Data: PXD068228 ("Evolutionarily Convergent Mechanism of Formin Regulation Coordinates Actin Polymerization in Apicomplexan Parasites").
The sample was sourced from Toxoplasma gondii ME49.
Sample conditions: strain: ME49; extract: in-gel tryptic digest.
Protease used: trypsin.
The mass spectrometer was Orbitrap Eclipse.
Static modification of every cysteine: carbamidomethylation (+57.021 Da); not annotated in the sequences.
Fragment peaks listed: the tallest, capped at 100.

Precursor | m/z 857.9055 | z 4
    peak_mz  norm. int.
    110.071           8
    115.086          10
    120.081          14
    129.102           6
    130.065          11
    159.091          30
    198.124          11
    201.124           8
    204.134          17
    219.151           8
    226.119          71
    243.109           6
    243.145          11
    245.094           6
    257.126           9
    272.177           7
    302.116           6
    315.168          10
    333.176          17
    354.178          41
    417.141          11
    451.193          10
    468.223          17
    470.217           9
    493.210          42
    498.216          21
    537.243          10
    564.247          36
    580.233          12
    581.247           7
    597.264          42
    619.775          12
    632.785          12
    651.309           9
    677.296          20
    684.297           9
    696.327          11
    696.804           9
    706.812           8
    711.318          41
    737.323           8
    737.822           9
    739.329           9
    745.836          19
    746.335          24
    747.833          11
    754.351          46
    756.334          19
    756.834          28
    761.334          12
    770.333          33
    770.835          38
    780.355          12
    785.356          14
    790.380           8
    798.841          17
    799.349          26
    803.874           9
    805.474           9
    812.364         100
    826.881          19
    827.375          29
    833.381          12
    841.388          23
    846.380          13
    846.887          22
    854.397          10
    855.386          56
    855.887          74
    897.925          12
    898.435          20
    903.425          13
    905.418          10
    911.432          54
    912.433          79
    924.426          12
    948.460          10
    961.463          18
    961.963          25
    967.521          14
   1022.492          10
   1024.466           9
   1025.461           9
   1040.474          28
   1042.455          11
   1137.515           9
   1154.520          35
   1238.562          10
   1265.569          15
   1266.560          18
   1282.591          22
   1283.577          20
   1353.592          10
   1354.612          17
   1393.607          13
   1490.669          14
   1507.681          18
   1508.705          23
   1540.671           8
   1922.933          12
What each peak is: 204.134 y2 +GK; 333.176 y3 +E; 493.210 y4 +C; 564.247 y5 +A; 711.318 y6 +F; 812.364 y7 +T; 911.432 y8 +V; 1040.474 y9 +E; 1154.520 y10 +N; 1282.591 y11 +Q; 1507.681 y13 +PQ; 754.351 y13 2+; 803.874 y14 2+ +V; 201.124 b2 +VT; 498.216 b4 +CH; 1024.466 b9; 1238.562 b11 +VD; 619.775 b11 2+; 1353.592 b12 +D; 677.296 b12 2+; 770.333 b13 2+ +W; 826.881 b14 2+ +I; 855.386 b15 2+ +G; 961.463 b17 2+ +LV; 129.102 y1-H2O; 315.168 y3-H2O; 1265.569 y11-NH3; 632.785 y11-H2O 2+; 1393.607 y12-NH3; 696.804 y12-H2O 2+; 1490.669 y13-NH3; 745.836 y13-NH3 2+; 761.334 b13-H2O 2+; 846.380 b15-H2O 2+; 903.425 b16-NH3 2+; 470.217 a4; 198.124 internal PQ-CO; 226.119 internal PQ; 243.109 internal QN; 257.126 internal QQ; 302.116 internal DW; 354.178 internal PQQ; 417.141 internal DDW; 468.223 internal PQQN; 597.264 internal PQQNE; 110.071 immonium H; 120.081 immonium F; 159.091 immonium W; 746.335 y13-NH3 2+ isotope; 770.835 b13 2+ isotope; 827.375 b14 2+ isotope; 846.887 b15-H2O 2+ isotope; 855.887 b15 2+ isotope; 961.963 b17 2+ isotope; 1025.461 b9 isotope
Best candidate: VTCHPEKGDVDDWIGLVPQQNEVTFACEGK
Confidence: almost certain
Calculated mass: 3427.5813 Da; Backbone bonds with an ion: 20 of 29; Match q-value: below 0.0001; Protein: SAG-related sequence SRS29A (SRS29A, S8GAG4); Location: 63-92; Measured neutral mass: 3427.593 Da